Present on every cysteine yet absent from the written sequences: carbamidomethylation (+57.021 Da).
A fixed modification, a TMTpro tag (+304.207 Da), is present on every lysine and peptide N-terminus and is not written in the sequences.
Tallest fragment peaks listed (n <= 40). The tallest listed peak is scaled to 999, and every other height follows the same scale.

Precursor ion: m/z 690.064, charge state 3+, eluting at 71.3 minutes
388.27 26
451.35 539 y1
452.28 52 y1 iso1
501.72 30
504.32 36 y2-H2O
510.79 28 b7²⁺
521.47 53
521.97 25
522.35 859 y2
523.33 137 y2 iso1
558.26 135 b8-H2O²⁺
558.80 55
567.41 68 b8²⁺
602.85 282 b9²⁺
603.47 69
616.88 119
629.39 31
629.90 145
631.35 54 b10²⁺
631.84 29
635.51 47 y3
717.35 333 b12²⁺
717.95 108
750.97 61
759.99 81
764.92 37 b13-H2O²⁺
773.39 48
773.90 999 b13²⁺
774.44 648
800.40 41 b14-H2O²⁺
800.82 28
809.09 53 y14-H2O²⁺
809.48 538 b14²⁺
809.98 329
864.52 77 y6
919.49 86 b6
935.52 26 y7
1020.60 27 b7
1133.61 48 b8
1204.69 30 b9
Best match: EEVGTVTLAGDGIAK
Est. probability: 0.99
Modified residues: only the fixed ones; Elemental formula: C78[13C]14H156N18[15N]4O30; Calculated mass: 2067.1709 Da; Explained intensity: 71%; Backbone bonds with an ion: 8 of 14; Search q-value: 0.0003; Protein's organism: Streptomyces formicae; Neutral mass: 2067.170 Da; Residues whose order the peaks leave open: E1-V6, D11-G12

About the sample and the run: Sample: Streptomyces formicae. Sample conditions: material: whole-cell biomass; medium: SFM agar; time: 5 days growth. Protein cleavage by trypsin. Recorded with CID fragmentation (instrument: Orbitrap Eclipse). Fragment m/z values are accurate only to about 0.5.